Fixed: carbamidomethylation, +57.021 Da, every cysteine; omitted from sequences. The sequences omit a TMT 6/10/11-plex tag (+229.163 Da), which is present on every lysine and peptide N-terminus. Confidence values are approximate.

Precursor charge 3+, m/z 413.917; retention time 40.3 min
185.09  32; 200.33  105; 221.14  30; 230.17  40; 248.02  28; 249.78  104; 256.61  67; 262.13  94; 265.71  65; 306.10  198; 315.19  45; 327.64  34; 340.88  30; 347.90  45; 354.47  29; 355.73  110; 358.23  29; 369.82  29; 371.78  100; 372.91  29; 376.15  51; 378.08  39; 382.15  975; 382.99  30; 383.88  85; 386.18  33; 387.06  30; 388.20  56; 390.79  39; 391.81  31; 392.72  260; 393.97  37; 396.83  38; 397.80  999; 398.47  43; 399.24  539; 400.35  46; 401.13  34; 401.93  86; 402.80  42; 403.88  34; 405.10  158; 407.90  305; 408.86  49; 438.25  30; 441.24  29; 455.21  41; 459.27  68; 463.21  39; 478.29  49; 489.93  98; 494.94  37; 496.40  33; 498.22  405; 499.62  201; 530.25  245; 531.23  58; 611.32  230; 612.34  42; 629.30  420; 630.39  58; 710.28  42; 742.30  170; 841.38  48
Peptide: QTAVLVHSR
Confidence in the match: very strong, 99%
Formula: C51[13C]4H95N16[15N]O15
Theoretical neutral mass: 1238.7298 Da
Backbone bonds with an ion: 7 of 8
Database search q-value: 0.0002
Protein match: Cytosolic iron-sulfur protein assembly protein CIAO1 homolog (PAPYR_1294, A0ABQ8USK4)
Taxon: Paratrimastix pyriformis
Order taken from the database: S8-R9
Peak identities: y_3-NH3 or y_7-H2O^2+ (382.15), y_3 (399.24), b_4 (629.30), y_4 (498.22), precursor-H2O^3+ (407.90), b_3 (530.25), y_5 (611.32), y_5^2+ or b_4-H2O^2+ (306.10), b_5 (742.30), y_6^2+ (355.73), y_3^2+ (200.33), y_4^2+ (249.78), b_5^2+ (371.78), b_7^2+ (489.93), y_2 (262.13), b_2 (459.27), b_4 isotope (630.39), b_3 isotope (531.23), y_3 isotope (400.35), b_4^2+ (315.19), b_2-H2O (441.24), b_1 (358.23)

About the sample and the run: Species: Paratrimastix pyriformis. Sample conditions: material: cells; tmt channels: differential centrifugation subcellular fractions (LOPIT). The protein sample was treated with trypsin for digestion. MS instrument: Orbitrap Fusion | fragmentation: CID. MS2 resolution: low (0.5 m/z tolerance).